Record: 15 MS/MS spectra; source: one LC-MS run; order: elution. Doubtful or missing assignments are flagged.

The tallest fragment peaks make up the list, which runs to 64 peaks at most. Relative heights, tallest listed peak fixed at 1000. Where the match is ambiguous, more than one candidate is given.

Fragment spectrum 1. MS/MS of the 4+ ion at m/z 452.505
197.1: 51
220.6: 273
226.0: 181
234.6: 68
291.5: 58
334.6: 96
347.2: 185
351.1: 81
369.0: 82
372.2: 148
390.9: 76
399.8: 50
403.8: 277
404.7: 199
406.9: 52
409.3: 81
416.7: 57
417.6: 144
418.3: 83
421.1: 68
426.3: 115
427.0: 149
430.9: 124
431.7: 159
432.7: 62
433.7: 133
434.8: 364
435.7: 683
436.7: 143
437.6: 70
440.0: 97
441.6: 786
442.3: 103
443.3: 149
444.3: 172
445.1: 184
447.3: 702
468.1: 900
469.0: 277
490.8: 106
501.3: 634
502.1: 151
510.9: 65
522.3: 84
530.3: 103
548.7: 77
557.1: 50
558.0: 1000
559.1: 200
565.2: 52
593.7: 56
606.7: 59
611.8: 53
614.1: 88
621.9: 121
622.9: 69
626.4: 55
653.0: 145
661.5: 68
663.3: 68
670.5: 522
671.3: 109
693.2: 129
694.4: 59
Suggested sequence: HC(+57.02)AVPQLIATLKN(+0.98)GRK (prob. 80%)
Assignments: 501.3: y9++; 558.0: y10++; 621.9: y11++; 670.5: y12++; 447.3: y12+++; 369.0: b3; 468.1: b4; 565.2: b5; 347.2: b6++; 403.8: b7++; 351.1: b3-H2O; 445.1: y8++ or b12+++; 469.0: b4 iso1

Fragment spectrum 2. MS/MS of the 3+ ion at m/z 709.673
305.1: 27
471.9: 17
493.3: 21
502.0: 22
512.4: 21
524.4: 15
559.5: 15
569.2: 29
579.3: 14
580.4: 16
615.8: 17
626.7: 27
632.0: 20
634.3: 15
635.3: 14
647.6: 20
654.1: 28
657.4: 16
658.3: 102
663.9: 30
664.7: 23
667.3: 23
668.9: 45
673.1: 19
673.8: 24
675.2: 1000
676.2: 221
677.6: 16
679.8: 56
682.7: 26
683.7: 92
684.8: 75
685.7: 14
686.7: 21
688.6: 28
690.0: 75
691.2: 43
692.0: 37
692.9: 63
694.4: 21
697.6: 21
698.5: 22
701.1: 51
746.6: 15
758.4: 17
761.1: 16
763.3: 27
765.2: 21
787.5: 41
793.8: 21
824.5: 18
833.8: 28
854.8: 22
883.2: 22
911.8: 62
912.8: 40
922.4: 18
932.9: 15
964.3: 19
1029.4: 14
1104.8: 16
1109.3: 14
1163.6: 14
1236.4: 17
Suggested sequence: (+57.02)-YC(+57.02)RDDIEQVKELTDTGK (prob. 20%) / YC(+57.02)RD(+57.02)DIEQVKELTDTGK (prob. 5%) / YC(+57.02)RDDIE(+57.02)QVKELTDTGK (prob. 5%)
The site of the modification is ambiguous.
Assignments (first sequence): 305.1: y3; 763.3: y7; 569.2: b8++; 682.7: b10++; 911.8: b14++

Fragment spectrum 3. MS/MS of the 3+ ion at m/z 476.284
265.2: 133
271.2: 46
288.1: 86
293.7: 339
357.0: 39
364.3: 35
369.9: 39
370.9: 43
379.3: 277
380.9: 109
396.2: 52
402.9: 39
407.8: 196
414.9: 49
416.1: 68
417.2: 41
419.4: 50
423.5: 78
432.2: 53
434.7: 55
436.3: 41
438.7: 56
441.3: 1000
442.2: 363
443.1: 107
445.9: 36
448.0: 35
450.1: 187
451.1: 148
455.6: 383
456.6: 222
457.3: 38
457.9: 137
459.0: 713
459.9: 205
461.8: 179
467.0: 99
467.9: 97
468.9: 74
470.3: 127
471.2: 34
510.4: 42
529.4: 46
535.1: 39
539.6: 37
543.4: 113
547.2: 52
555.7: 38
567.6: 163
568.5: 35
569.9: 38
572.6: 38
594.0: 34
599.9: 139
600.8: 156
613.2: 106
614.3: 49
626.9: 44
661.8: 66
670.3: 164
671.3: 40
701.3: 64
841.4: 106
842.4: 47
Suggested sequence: (+57.02)-RLEVDIDIKIR (prob. 45%) / RLE(+57.02)VDIDIKIR (prob. 5%)
The site of the modification is ambiguous.
Assignments (first sequence): 288.1: y2; 529.4: y4; 265.2: y4++; 379.3: y6++; 670.3: b5; 450.1: b7++; 380.9: b9+++; 626.9: b10++; 470.3: prec-H2O+++; 671.3: b5 iso1

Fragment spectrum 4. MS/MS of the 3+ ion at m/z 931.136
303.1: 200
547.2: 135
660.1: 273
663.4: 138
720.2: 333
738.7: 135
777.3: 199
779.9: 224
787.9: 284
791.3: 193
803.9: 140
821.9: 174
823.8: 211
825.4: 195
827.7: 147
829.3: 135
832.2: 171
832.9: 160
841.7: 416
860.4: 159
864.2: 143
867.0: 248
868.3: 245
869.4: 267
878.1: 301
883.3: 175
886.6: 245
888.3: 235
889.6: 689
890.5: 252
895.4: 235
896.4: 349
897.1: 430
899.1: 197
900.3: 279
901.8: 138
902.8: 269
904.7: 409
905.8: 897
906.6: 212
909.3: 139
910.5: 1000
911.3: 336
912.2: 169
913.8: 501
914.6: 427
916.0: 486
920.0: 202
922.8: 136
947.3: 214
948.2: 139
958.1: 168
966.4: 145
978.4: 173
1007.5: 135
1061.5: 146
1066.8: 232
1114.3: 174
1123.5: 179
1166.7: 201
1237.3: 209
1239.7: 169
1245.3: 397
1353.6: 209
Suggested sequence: (+57.02)-KQAQVKENENVINEYSSILEDQR (prob. 45%) / KQAQVKE(+57.02)NENVINEYSSILEDQR (prob. 5%)
The site of the modification is ambiguous.
Assignments (first sequence): 303.1: y2; 547.2: y4; 860.4: y7; 947.3: y8; 1353.6: y11; 904.7: y15++; 869.4: b7; 663.4: b11++; 720.2: b12++; 777.3: b13++; 841.7: b14++; 922.8: b15++; 1066.8: b18++; 1123.5: b19++; 1245.3: b21++; 1114.3: b19-H2O++; 966.4: b16++ or b8-NH3; 1239.7: y10 or y21++; 948.2: y8 iso1

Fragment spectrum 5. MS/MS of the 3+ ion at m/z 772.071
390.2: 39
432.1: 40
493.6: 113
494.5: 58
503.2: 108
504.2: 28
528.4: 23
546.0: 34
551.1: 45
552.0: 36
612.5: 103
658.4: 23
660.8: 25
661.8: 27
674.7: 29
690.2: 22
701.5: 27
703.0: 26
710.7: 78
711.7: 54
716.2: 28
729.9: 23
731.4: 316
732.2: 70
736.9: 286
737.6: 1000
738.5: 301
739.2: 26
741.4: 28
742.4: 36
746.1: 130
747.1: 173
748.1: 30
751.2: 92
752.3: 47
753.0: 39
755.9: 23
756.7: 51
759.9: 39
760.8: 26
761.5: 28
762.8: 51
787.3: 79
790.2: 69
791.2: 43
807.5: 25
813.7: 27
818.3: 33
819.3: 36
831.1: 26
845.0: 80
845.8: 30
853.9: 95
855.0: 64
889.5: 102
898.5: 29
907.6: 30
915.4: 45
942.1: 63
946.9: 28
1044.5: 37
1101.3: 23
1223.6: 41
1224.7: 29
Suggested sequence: (+57.02)-AVVIIIMDTSLDPVDTAADAAR (prob. 25%) / AVVIIIM(+57.02)DTSLDPVDTAADAAR (prob. 5%)
The site of the modification is ambiguous.
Assignments (first sequence): 432.1: y4; 503.2: y5; 889.5: y9; 493.6: y10++; 751.2: y15-NH3++; 504.2: y5 iso1

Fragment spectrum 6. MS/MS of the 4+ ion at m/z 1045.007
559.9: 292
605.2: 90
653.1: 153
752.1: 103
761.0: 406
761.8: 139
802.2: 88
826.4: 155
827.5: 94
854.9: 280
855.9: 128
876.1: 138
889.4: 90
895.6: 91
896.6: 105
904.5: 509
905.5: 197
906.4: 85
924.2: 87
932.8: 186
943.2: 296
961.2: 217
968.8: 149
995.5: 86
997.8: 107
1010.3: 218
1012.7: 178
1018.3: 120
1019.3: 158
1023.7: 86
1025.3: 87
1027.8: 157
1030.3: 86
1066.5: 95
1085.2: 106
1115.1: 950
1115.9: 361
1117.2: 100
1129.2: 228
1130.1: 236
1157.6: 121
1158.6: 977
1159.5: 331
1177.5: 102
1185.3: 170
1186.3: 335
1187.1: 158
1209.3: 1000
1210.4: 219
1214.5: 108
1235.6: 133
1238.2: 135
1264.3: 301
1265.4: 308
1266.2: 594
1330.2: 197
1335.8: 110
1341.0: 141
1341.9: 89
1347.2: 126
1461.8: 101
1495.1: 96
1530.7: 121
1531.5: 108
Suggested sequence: RPPDAGGC(+57.02)LH(+57.02)ADTDMGVLC(+57.02)PTGC(+57.02)TLQQTLLNQERPIK (prob. 25%) / (+57.02)-RPPDAGGC(+57.02)LHADTDMGVLC(+57.02)PTGC(+57.02)TLQQTLLNQERPIK (prob. 5%)
The site of the modification is ambiguous.
Assignments (first sequence): 1129.2: y19++; 1235.6: y21++; 1495.1: y26++; 1530.7: y27++; 1214.5: y32+++; 1238.2: y33+++; 559.9: b10++; 653.1: b12++; 761.0: b14++; 826.4: b15++; 854.9: b16++; 961.2: b18++; 904.5: b17++ or b25+++

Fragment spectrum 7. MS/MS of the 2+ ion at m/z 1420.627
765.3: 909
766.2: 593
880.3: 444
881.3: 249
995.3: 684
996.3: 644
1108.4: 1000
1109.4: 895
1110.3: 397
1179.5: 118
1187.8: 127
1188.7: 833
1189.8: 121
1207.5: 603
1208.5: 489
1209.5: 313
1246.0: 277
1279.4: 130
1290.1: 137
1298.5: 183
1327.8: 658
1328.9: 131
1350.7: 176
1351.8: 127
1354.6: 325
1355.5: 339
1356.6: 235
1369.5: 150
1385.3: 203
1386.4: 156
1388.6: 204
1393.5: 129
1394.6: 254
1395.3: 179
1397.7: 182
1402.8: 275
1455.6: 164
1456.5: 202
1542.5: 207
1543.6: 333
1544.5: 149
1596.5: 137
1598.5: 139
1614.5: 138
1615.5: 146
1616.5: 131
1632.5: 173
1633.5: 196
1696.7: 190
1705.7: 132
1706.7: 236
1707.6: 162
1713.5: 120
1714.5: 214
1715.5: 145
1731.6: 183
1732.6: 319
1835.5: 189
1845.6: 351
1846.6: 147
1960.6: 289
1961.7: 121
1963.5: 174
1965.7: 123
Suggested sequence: SVYDGPEQ(+0.98)EEYSTFVIDDPQETYK (prob. 70%) / SVYDGPEQEEYSTFVIDDPQETYK with an M+1 precursor (prob. 10%)
Deamidation and a 13C precursor both add about 1 Da.
Assignments (first sequence): 765.3: y6; 880.3: y7; 995.3: y8; 1108.4: y9; 1207.5: y10; 1354.6: y11; 1455.6: y12; 1542.5: y13; 1705.7: y14; 1188.7: y20++; 1246.0: y21++; 1327.8: y22++; 1298.5: b11; 1385.3: b12; 1633.5: b14; 1732.6: b15; 1845.6: b16; 1960.6: b17; 1179.5: y20-H2O++; 1714.5: b15-H2O; 881.3: y7 iso1; 1208.5: y10 iso1; 1355.5: y11 iso1; 1386.4: b12 iso1; 1715.5: b15-H2O iso1; 1846.6: b16 iso1; 1961.7: b17 iso1

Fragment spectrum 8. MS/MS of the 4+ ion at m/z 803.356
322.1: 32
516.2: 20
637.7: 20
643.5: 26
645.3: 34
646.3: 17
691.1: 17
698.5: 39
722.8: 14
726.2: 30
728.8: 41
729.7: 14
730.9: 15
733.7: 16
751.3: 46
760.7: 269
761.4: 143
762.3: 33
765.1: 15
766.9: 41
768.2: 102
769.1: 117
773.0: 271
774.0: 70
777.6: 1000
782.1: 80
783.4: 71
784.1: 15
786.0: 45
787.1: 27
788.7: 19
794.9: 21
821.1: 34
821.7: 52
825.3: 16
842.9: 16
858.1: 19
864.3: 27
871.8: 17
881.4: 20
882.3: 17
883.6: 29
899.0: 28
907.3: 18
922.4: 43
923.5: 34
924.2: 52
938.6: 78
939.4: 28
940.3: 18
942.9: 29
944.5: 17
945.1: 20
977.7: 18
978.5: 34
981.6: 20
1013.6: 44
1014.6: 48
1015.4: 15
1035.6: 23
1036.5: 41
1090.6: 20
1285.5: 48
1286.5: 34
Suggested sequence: unassigned

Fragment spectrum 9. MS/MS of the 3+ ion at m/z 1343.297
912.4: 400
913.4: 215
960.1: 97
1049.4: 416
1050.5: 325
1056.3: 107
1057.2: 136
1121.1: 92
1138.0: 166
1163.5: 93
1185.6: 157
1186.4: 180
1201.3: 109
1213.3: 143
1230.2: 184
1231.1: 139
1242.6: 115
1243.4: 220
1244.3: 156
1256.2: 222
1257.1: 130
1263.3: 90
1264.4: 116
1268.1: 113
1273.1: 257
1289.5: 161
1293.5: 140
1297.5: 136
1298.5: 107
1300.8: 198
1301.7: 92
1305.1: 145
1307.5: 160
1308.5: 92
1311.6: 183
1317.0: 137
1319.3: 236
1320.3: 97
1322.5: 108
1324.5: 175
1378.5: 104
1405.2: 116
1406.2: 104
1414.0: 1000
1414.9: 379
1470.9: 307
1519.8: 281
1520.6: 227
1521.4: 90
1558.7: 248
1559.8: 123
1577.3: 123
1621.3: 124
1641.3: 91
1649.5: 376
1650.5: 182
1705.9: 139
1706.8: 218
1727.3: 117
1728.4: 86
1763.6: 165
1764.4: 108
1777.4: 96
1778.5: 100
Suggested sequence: FILQDLGSDVIPEDDEERGELYDDVDHPAAVSSPQR with an M+1 precursor (prob. 60%) / FILQ(+0.98)DLGSDVIPEDDEERGELYDDVDHPAAVSSPQR (prob. 15%)
Assignments (first sequence): 912.4: y9; 1049.4: y10; 1185.6: y21++; 1243.4: y22++; 1300.8: y23++; 1414.0: y25++; 1519.8: y27++; 1577.3: y28++; 1649.5: y30++; 1705.9: y31++; 1763.6: y32++; 1186.4: b21++; 1727.3: b31++; 913.4: y9 iso1; 1050.5: y10 iso1

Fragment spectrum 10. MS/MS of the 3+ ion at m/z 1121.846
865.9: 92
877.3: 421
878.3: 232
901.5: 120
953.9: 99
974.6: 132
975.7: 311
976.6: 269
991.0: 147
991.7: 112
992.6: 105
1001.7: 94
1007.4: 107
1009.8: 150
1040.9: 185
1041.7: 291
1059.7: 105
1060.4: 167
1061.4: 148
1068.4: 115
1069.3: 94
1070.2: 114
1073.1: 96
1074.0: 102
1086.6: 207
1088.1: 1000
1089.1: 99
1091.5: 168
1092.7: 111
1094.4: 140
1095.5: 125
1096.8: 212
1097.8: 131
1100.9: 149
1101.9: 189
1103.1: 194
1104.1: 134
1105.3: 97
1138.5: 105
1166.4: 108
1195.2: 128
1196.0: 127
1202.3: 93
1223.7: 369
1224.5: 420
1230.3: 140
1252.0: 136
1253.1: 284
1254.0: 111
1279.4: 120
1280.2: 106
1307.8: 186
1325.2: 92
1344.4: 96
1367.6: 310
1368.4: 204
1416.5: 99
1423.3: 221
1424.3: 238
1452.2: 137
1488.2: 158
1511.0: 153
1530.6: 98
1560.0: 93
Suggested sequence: no confident match

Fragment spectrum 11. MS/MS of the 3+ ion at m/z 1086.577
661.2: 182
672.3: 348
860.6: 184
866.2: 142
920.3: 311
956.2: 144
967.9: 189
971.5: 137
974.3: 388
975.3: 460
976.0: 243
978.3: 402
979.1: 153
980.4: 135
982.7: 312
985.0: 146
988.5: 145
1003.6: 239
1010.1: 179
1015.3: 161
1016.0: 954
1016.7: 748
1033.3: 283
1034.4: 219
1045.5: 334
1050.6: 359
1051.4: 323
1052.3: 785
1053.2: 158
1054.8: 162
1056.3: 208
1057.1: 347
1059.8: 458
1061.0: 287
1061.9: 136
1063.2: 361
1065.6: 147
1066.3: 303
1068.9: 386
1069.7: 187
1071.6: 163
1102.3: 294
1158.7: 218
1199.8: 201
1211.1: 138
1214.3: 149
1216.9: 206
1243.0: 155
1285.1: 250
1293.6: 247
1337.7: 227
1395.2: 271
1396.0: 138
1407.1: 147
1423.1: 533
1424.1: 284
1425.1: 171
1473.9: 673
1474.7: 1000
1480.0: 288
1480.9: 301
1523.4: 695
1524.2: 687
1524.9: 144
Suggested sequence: IVVTGNNEDISFSRPADLDLIQSTPFKPLA (prob. 90%)
Assignments: 672.3: y6; 860.6: y8; 988.5: y9; 985.0: y18++; 1102.3: y20++; 1158.7: y21++; 1337.7: y24++; 1395.2: y25++; 1423.1: y26++; 1473.9: y27++; 1523.4: y28++; 1016.0: y28+++; 1199.8: b22++; 1243.0: b23++; 1293.6: b24++; 1480.0: b27++; 1057.1: b29+++; 971.5: y9-NH3; 956.2: b18-H2O++

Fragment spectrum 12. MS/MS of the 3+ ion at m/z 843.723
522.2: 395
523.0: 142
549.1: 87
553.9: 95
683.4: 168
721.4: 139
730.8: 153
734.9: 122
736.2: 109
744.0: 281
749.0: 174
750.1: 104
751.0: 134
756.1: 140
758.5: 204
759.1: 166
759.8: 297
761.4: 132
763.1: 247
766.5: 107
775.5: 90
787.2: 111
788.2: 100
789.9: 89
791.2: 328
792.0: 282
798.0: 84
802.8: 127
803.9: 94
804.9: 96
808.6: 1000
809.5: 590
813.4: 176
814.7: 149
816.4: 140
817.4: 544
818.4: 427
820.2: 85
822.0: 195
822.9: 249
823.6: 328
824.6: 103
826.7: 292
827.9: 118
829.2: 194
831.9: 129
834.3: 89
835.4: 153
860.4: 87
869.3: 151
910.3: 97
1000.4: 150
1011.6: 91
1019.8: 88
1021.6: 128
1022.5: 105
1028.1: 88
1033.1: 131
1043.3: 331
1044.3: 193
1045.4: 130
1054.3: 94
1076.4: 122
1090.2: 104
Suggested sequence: (+57.02)-YNLTPTIFFC(+57.02)ATPPDDGNLC(+57.02)R (prob. 25%)
Assignments: 1043.3: y9; 522.2: y9++; 835.4: y14++; 860.4: b7; 744.0: b12++; 1044.3: y9 iso1

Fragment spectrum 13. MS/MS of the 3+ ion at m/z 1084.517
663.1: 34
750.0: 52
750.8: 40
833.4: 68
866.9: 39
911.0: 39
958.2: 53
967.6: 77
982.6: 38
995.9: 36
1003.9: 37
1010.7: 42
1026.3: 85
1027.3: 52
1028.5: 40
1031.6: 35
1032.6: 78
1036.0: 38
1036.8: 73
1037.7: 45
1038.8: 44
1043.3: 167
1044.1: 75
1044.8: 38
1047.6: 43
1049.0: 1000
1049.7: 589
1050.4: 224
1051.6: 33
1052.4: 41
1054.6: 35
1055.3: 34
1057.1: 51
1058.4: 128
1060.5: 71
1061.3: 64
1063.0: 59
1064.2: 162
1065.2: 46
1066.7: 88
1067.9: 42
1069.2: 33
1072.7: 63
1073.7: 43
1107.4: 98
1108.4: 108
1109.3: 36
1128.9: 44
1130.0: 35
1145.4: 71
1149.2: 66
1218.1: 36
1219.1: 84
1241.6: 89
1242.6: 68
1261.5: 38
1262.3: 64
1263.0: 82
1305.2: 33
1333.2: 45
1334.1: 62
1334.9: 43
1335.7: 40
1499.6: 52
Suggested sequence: QVVEEPSPQLPADQFSPEFVDFTSQC(+57.02)LR with an M+1 precursor (prob. 30%)
Assignments: 1026.3: y8; 866.9: y14++; 1072.7: y18++; 1241.6: y21++; 1107.4: b10; 1108.4: y9-NH3; 1027.3: y8 iso1; 1109.3: y9-NH3 iso1

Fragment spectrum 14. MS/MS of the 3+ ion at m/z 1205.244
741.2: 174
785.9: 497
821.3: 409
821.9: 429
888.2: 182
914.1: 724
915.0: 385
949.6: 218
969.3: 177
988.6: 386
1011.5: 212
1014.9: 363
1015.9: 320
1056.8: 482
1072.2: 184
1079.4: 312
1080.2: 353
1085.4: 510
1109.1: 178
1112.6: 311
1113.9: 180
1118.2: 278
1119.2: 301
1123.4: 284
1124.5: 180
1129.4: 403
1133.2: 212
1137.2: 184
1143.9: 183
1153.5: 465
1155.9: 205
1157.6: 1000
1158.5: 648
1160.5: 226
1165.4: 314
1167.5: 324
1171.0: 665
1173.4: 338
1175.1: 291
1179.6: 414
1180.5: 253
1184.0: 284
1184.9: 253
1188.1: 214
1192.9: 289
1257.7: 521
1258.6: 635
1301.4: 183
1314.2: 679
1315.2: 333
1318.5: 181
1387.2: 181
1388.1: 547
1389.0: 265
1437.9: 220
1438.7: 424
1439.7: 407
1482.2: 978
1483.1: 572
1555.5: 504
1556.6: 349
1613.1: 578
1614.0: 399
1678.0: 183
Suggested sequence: (+57.02)-FGQDFSTFLEAGVEMAGQAPSQEDRAQVVSNLK (prob. 40%) / FGQD(+57.02)FSTFLEAGVEMAGQAPSQEDRAQVVSNLK (prob. 10%)
The site of the modification is ambiguous.
Assignments (first sequence): 1258.6: y11; 914.1: y17++; 949.6: y18++; 1079.4: y20++; 1129.4: y21++; 1157.6: y22++; 1192.9: y23++; 1257.7: y24++; 1314.2: y25++; 1388.1: y26++; 1482.2: y28++; 1555.5: y29++; 1613.1: y30++; 1118.2: y31+++; 1137.2: y32+++; 1678.0: b31++; 969.3: b8-H2O; 1014.9: y9 or y19++; 1438.7: y27++ or b13-H2O

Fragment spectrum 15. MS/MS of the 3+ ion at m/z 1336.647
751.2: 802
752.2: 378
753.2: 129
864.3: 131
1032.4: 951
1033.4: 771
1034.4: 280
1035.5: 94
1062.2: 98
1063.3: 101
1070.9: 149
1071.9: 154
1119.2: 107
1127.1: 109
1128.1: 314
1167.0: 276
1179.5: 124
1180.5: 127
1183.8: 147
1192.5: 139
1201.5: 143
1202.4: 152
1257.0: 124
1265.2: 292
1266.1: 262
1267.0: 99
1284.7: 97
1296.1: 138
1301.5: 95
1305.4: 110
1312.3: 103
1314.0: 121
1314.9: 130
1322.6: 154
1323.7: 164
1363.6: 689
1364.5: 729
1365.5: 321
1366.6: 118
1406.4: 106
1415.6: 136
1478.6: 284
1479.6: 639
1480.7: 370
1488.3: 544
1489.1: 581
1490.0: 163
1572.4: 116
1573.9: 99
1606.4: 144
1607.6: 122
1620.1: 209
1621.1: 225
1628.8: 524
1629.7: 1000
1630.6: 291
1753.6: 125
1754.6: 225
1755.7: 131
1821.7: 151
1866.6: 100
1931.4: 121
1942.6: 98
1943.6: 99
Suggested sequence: YLNQDYETLRNEC(+57.02)LEAGALFQDPSFPALPSSLGYK with an M+1 precursor (prob. 90%)
Assignments: 751.2: y7; 864.3: y8; 1032.4: y10; 1179.5: y11; 1363.6: y13; 1478.6: y14; 1753.6: y16; 1866.6: y17; 1201.5: b20++; 1265.2: b21++; 1322.6: b22++; 1488.3: b25++; 1572.4: b27++; 1628.8: b28++; 1931.4: b34++; 1070.9: b18++ or y29+++; 752.2: y7 iso1; 1364.5: y13 iso1

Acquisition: Proteins were proteolysed with trypsin. Precursor fragmentation: CID. Expect fragment mass errors of up to 0.5 m/z.